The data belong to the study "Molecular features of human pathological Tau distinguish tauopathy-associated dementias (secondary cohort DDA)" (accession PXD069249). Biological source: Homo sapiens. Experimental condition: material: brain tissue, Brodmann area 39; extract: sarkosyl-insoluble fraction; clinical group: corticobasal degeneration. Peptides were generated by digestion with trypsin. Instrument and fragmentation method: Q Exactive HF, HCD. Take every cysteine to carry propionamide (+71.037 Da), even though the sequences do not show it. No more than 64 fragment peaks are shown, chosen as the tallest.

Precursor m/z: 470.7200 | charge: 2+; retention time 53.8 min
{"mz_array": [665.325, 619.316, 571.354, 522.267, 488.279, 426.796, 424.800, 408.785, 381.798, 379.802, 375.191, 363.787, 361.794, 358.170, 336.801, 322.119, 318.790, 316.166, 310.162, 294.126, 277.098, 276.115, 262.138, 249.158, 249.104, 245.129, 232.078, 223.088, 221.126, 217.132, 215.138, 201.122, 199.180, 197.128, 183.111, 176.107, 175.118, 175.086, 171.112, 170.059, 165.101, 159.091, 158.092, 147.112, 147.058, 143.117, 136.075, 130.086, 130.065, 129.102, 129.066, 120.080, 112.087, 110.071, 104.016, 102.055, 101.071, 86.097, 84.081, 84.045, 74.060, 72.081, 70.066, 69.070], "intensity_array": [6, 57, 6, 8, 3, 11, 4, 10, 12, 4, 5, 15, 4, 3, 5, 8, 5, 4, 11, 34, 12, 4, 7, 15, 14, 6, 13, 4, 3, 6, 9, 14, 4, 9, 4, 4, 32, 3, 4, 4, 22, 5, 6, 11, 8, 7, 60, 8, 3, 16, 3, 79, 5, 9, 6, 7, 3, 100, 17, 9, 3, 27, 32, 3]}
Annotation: 175.118 (y1 +R); 375.191 (y3 +AE); 522.267 (y4 +F); 619.316 (y5 +P); 310.162 (y5²⁺); 322.119 (b2 +FC); 158.092 (y1-NH3); 358.170 (y3-NH3); 294.126 (a2); 316.166 (internal-PFA); 70.066 (Imm-P); 84.045 (Imm-E-H2O); 102.055 (Imm-E); 112.087 (Imm-R-NH3); 120.080 (Imm-F)
Interpretation: FCPFAER, probability 95%
Calculated mass: 939.4273 Da | Explained intensity: 36% | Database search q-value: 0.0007 | Source protein: Glutathione S-transferase omega-1 (GSTO1, P78417) | Precursor neutral mass: 939.425 Da | Residues the ladder does not order: F1-C2, A5-E6